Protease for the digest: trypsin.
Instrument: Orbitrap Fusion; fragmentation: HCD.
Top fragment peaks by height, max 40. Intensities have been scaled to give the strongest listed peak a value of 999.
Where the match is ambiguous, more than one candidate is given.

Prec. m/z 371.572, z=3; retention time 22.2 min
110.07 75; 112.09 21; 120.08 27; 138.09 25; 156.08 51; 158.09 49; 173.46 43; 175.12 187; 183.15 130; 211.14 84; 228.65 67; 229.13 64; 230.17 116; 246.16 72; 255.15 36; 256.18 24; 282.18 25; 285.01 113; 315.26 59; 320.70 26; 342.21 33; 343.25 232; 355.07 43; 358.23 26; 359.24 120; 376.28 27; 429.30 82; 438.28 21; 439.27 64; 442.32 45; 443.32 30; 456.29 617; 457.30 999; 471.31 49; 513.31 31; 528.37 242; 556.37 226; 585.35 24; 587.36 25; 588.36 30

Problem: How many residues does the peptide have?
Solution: 8 amino acid residues.

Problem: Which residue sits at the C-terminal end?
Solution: That is arginine (R).

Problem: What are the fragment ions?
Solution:
y1: 175.12
y2: 246.16
y3: 359.24
y4: 456.29
y4++: 228.65
b1: 343.25
b2: 457.30
b3: 556.37
y1-NH3: 158.09
y2-NH3: 229.13
y3-NH3: 342.21
y4-H2O: 438.28
y4-NH3: 439.27
a1: 315.26
a2: 429.30
a3: 528.37
int(PL-CO): 183.15
int(PL): 211.14
int(PLA): 282.18
R-NH3 immonium: 112.09
intact tag: 230.17

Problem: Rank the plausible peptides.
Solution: [TMT6plex]-LNVTPLAR
Reliability: 99%

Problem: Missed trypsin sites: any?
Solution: Missed cleavages: none.

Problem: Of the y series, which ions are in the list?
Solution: y1, y2, y3 and y4.

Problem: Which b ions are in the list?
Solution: b1, b2 and b3.

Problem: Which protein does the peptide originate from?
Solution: Acetyl-CoA acetyltransferase, mitochondrial (ACAT1, P24752), residues 304 to 311.